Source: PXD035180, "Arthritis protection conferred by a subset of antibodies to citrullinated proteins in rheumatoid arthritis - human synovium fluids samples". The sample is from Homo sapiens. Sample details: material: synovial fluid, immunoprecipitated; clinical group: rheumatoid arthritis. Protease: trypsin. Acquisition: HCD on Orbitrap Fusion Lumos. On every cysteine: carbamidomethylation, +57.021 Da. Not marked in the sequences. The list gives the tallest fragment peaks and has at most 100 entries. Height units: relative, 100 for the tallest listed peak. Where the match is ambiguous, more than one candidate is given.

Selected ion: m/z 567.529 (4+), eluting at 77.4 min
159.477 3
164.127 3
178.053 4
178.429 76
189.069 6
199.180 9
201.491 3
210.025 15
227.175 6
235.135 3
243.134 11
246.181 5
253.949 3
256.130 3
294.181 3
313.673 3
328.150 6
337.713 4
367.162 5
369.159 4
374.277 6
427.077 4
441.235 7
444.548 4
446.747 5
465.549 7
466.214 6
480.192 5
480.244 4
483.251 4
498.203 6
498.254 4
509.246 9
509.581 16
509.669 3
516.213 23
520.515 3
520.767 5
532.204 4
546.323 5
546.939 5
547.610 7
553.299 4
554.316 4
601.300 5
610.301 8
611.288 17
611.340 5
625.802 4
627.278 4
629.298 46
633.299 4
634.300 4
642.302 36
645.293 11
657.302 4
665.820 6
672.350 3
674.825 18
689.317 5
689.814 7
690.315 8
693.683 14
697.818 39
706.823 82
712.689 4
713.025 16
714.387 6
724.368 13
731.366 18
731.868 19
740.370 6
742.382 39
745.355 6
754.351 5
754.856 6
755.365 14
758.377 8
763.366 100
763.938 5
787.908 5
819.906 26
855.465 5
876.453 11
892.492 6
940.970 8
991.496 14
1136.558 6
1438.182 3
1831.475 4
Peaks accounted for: 246.181 (y2 +VK), 374.277 (y3 +K), 546.323 (y5 +GD), 337.713 (y6(2+) +K), 892.492 (y7 +W(diox)), 446.747 (y7(2+)), 1136.558 (y9 +ED), 642.302 (y10(2+) +M(ox)), 706.823 (y11(2+) +E), 763.366 (y12(2+) +I), 509.246 (y12(3+)), 819.906 (y13(2+) +L), 546.939 (y13(3+)), 876.453 (y14(2+) +L), 940.970 (y15(2+) +E), 991.496 (y16(2+) +T), 693.683 (y17(3+) +P), 520.515 (y17(4+)), 712.689 (y18(3+) +G), 189.069 (b2 +MG), 516.213 (b5 +PTE), 629.298 (b6 +L), 742.382 (b7 +L), 855.465 (b8 +I), 610.301 (y10-CH4SO(2+)), 633.299 (y10-H2O(2+)), 674.825 (y11-CH4SO(2+)), 697.818 (y11-H2O(2+)), 731.366 (y12-CH4SO(2+)), 754.856 (y12-NH3(2+)), 787.908 (y13-CH4SO(2+)), 369.159 (b4-H2O), 498.203 (b5-H2O), 611.288 (b6-H2O), 724.368 (b7-H2O), 601.300 (a6), 714.387 (a7), 199.180 (int LL-CO), 227.175 (int LL), 243.134 (int EL), 256.130 (int GPT), 328.150 (int PTE), 441.235 (int PTEL), 554.316 (int PTELL), 509.581 (y12(3+)+i), 520.767 (y17(4+)+i), 731.868 (y12-CH4SO(2+)+i)
Likeliest peptide: MGPTELLIEM(ox)EDW(diox)KGDKVK (good)
Mods: oxidation on M10 and dioxidation on W13
Calculated monoisotopic mass: 2266.0861 Da
Backbone bonds with an ion: 15 of 18
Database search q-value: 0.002
From protein: Fibrinogen beta chain (FGB, P02675)
Residues: 335-353
Residues whose order the peaks leave open: E11-D12, G15-D16, V18-K19